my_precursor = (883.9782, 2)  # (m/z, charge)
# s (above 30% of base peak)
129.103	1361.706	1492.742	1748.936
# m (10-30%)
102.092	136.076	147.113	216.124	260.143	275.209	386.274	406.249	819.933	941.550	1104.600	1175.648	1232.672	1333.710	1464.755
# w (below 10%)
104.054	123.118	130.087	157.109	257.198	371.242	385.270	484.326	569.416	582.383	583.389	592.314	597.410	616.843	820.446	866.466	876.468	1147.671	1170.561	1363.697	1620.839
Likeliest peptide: RTILIGGTEYAGEMKK - very strong, 99%
Formula: C77H131N21O24S
Monoisotopic mass: 1765.9397 Da
Intensity explained: 73%
Protein match: Phosphoenolpyruvate carboxykinase (ATP) (pckA, P54418)
Position in protein: 183-198
Protein's organism: Bacillus subtilis
Observed mass: 1765.942 Da
Order taken from the database: R1-I3, G6-E9
Explained peaks: M immonium (104.054), y1-18 (129.103), y1-17 (130.087), Y immonium (136.076), y1 (147.113), y2-18 (257.198), internal MK (260.143), y2 (275.209), b3 (371.242), y3 (406.249), b4 (484.326), a5 (569.416), y5 (592.314), b5 (597.410), b12^2 (616.843), b9 (941.550), b10 (1104.600), y11 (1170.561), b11 (1175.648), b12 (1232.672), a13 (1333.710), b13 (1361.706), a14 (1464.755), b14 (1492.742), b15 (1620.839)

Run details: The sample comes from Bacillus subtilis subsp. subtilis str. 168. Sample conditions: strain: 168. Protein digestion was performed with trypsin. The spectra were recorded on Q Exactive.